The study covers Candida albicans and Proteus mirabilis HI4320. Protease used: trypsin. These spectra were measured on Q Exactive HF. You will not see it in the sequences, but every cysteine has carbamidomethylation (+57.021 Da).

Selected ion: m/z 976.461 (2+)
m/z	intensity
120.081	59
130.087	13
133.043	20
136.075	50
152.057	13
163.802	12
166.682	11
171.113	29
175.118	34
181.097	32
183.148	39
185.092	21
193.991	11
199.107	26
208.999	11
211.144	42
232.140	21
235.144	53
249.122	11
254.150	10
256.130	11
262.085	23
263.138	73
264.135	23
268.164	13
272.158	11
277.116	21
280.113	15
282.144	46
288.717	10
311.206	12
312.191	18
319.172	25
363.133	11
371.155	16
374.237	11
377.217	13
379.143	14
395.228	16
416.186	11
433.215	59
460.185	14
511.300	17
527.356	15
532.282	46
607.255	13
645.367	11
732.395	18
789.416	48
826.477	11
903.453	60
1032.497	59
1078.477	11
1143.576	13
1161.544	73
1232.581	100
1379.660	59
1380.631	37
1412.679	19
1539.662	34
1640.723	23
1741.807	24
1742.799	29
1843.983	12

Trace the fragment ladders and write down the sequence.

Charge 2+ and m/z 976.461 put the neutral mass of the precursor at 1950.907 Da.

y ions, from the C-terminus, starting at water plus a proton (19.018):
y1 175.118: +156.100 = R
y2 232.140: +57.022 = G
y3 319.172: +87.032 = S
y4 433.215: +114.043 = N
y5 532.282: +99.067 = V
y6 645.367: +113.085 = L/I
y7 732.395: +87.028 = S
y8 789.416: +57.021 = G
y9 903.453: +114.037 = N
y10 1032.497: +129.044 = E
y11 1161.544: +129.047 = E
y12 1232.581: +71.037 = A
y13 1379.660: +147.079 = F
y15 1640.723: +261.063 = a mass that would fit C(+57.02) + T, or M(+15.99) + N
Taking the last y ion from MH+ leaves 311.19 = an unassigned stretch

b series, reading in from the N-terminus, initial value a proton (1.007):
b2 211.144: +210.137 = a mass that would fit L/I + P
b3 312.191: +101.047 = T

That gives (210.137 Da)T(261.063 Da)FAEENGSLVNSGR; these steps do not settle the rest. Any L could be I.

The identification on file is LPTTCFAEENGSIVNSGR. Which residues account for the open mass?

The gap of 210.137 is LP, calculated 210.137.
The gap of 261.063 is TC(+57.02), calculated 261.078.
Total: 1950.911 Da calculated, 1950.907 Da from the precursor.

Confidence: 99%
Fragment annotation:
| m/z | ion |
|---|---|
| 120.081 | immonium F |
| 133.043 | immonium C(cam) |
| 171.113 | PT-CO internal |
| 175.118 | y(1) |
| 181.097 | PT-H2O internal |
| 183.148 | a(2) |
| 199.107 | PT internal |
| 211.144 | b(2) |
| 232.140 | y(2) |
| 262.085 | TC internal |
| 312.191 | b(3) |
| 319.172 | y(3) |
| 363.133 | TTC internal |
| 379.143 | CFA internal |
| 395.228 | b(4)-H2O |
| 416.186 | y(4)-NH3 |
| 433.215 | y(4) |
| 460.185 | PTTC internal |
| 532.282 | y(5) |
| 607.255 | PTTCF internal |
| 645.367 | y(6) |
| 732.395 | y(7) |
| 789.416 | y(8) |
| 903.453 | y(9) |
| 1032.497 | y(10) |
| 1161.544 | y(11) |
| 1232.581 | y(12) |
| 1379.660 | y(13) |
| 1539.662 | y(14) |
| 1640.723 | y(15) |